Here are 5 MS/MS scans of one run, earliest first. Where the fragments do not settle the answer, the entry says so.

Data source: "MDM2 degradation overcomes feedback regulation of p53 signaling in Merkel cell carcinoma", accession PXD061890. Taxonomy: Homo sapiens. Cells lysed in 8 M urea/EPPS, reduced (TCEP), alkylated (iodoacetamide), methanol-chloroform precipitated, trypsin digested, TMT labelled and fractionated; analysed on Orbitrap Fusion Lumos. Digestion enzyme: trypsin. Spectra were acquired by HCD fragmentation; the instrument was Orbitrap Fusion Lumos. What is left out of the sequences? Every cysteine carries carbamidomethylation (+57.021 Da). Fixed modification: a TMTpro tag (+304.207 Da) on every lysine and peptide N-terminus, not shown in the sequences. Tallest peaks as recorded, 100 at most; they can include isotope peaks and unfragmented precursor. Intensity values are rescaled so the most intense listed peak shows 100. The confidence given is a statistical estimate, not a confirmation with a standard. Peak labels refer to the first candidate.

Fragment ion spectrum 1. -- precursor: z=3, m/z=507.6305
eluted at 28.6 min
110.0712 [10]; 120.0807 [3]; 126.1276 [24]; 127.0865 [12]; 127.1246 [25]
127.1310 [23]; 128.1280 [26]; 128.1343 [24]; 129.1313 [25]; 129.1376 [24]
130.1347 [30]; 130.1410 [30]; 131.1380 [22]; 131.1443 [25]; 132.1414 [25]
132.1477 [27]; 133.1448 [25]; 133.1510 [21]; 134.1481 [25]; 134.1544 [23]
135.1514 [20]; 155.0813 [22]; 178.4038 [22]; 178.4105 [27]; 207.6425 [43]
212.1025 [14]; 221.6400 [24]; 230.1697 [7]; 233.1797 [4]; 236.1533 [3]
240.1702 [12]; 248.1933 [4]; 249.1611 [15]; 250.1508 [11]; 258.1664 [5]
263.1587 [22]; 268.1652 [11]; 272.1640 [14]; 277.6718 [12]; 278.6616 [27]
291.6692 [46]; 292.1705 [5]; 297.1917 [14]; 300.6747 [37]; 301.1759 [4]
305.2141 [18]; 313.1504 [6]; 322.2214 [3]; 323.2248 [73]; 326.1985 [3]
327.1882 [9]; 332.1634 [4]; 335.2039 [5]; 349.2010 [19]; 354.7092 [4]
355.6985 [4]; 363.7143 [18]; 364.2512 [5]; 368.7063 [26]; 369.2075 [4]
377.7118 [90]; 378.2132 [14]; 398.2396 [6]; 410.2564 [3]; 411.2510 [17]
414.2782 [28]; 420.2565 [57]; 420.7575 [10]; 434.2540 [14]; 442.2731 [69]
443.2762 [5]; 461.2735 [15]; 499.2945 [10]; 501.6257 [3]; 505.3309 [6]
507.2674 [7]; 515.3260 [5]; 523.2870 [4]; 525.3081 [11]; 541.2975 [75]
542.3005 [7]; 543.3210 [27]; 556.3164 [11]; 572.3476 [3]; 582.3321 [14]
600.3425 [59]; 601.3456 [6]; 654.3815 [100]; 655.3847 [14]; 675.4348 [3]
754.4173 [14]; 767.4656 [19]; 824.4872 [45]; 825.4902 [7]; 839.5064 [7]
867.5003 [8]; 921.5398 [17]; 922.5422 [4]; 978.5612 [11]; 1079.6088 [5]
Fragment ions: none made
Match: unknown
Measured neutral mass: 1519.870 Da

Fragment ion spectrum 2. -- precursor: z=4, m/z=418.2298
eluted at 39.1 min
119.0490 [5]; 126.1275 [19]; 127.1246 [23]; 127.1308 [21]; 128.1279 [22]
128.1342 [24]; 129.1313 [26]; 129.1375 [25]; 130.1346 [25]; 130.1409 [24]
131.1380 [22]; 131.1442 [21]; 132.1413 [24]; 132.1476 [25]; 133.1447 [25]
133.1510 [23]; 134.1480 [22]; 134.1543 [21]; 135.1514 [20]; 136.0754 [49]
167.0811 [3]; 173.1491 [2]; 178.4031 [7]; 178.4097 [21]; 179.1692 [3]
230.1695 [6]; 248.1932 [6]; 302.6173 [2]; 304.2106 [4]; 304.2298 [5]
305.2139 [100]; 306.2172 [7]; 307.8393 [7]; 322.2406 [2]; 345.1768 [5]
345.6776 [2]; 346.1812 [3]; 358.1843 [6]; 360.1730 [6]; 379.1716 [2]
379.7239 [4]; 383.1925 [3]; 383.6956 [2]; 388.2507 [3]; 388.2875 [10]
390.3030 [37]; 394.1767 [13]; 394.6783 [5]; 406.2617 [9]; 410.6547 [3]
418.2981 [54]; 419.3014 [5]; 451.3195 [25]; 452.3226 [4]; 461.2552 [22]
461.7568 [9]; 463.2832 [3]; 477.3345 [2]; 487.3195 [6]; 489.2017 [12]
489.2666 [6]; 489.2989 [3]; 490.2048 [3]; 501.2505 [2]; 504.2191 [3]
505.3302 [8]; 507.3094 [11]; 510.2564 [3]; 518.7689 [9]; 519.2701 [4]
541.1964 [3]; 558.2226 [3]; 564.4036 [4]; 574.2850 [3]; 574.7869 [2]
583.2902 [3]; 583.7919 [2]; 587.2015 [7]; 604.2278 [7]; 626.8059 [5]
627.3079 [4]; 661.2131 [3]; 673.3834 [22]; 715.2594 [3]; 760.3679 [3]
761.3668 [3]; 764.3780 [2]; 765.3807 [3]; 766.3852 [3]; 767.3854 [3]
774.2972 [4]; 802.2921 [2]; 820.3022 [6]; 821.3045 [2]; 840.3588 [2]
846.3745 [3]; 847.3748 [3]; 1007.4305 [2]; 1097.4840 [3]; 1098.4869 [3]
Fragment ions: none made
Match: not identified
Measured neutral mass: 1668.890 Da

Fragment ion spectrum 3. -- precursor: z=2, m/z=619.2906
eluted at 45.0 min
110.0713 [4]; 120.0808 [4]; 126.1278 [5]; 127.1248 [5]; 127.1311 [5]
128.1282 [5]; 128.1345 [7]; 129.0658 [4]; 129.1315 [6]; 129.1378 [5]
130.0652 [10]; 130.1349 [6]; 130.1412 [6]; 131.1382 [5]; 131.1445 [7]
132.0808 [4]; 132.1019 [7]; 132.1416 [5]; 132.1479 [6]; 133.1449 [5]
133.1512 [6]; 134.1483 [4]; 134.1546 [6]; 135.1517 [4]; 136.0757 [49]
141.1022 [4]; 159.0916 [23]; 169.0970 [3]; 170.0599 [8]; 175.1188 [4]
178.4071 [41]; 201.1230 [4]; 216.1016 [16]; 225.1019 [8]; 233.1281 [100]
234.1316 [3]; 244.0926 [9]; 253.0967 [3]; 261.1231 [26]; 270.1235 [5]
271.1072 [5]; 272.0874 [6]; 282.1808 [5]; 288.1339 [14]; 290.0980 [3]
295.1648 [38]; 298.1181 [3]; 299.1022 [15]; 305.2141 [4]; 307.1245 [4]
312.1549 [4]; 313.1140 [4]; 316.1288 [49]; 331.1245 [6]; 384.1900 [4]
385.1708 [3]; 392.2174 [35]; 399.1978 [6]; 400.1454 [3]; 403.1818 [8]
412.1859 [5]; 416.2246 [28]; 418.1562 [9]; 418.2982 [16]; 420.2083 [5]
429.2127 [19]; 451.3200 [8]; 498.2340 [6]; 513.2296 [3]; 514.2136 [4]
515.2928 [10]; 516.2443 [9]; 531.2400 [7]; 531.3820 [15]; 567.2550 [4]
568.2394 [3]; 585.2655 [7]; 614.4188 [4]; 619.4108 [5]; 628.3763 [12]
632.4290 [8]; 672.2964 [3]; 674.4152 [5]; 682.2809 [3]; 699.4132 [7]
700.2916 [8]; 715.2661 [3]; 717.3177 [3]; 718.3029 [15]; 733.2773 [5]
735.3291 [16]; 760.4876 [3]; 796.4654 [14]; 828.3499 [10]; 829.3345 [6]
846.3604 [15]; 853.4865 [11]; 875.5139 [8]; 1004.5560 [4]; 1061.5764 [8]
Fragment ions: none made
Match: none found
Measured neutral mass: 1236.567 Da

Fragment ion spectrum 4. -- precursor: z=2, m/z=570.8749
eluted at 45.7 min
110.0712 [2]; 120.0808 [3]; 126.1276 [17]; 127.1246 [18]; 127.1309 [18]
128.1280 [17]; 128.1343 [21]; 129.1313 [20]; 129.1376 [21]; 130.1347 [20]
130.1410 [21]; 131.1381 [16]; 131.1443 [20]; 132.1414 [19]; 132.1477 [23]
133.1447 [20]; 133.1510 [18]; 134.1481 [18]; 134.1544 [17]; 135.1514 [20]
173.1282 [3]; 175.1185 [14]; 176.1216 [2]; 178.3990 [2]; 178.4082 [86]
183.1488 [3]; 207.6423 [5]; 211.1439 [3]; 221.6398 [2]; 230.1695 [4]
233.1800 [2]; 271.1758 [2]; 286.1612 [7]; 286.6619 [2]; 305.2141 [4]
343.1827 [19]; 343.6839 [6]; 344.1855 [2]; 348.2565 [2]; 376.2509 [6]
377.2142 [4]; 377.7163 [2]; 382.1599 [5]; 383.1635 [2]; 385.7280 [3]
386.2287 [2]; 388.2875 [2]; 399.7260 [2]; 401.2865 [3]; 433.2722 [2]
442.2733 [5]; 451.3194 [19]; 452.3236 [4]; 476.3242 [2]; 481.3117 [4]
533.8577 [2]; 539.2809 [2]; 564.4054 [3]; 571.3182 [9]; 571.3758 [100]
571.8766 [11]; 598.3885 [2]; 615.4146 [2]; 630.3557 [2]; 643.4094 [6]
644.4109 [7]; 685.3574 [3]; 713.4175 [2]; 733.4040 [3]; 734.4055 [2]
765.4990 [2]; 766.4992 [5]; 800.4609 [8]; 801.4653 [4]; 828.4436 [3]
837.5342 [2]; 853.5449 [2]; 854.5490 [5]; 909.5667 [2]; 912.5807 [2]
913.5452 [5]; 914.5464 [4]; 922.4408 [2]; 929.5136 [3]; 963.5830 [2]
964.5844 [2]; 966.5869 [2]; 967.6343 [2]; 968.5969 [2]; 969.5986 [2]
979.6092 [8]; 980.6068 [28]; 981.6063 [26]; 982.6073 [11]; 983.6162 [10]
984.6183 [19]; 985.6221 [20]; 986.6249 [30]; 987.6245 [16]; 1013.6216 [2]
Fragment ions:
| m/z | ion |
|---|---|
| 175.1185 | y1 |
| 401.2865 | y3 |
| 765.4990 | y7 |
| 376.2509 | b1 |
| 433.2722 | b2 |
| 643.4094 | b4 |
| 853.5449 | b6 |
| 271.1758 | y2-NH3 |
| 481.3117 | y4-NH3 |
| 348.2565 | a1 |
| 615.4146 | a4 |
| 305.2141 | intact tag |
| 126.1276 | tag reporter |
| 127.1246 | tag reporter |
| 127.1309 | tag reporter |
| 128.1280 | tag reporter |
| 128.1343 | tag reporter |
| 129.1313 | tag reporter |
| 129.1376 | tag reporter |
| 130.1347 | tag reporter |
| 130.1410 | tag reporter |
| 131.1381 | tag reporter |
| 131.1443 | tag reporter |
| 132.1414 | tag reporter |
| 132.1477 | tag reporter |
| 133.1447 | tag reporter |
| 133.1510 | tag reporter |
| 134.1481 | tag reporter |
| 134.1544 | tag reporter |
| 135.1514 | tag reporter |
| 176.1216 | y1 M+1 |
Match: AGPLPLLR
Assignment confidence: moderate, 75%
Measured neutral mass: 1139.735 Da

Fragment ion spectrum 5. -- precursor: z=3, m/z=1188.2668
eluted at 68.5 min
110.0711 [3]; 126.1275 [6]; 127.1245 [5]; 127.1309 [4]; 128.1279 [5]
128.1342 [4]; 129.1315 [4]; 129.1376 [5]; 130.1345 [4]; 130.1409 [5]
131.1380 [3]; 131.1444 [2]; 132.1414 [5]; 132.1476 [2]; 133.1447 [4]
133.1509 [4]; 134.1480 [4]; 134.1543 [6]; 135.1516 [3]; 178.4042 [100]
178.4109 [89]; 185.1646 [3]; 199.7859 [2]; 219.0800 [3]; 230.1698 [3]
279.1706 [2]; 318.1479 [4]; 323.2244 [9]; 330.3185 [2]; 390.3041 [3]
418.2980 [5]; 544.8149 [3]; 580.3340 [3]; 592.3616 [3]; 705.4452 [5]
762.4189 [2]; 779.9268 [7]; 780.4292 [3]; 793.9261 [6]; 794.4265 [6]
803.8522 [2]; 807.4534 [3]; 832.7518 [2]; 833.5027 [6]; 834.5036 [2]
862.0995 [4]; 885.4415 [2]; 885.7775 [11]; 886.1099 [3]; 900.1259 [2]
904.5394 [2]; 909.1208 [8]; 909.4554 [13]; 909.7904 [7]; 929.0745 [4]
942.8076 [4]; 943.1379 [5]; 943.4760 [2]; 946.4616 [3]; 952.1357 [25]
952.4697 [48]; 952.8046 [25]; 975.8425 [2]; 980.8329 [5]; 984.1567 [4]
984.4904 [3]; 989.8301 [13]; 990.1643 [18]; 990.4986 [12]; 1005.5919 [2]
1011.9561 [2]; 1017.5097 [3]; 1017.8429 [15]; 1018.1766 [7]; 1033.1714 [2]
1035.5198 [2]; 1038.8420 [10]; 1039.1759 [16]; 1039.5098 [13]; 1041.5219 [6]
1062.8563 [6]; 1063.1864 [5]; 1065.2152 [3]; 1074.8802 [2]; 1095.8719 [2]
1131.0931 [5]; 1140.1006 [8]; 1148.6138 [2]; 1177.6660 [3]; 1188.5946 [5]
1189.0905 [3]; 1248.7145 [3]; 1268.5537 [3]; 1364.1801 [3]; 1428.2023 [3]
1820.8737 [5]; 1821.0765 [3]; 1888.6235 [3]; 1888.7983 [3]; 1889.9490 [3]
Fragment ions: none made
Match: unknown
Measured neutral mass: 3561.779 Da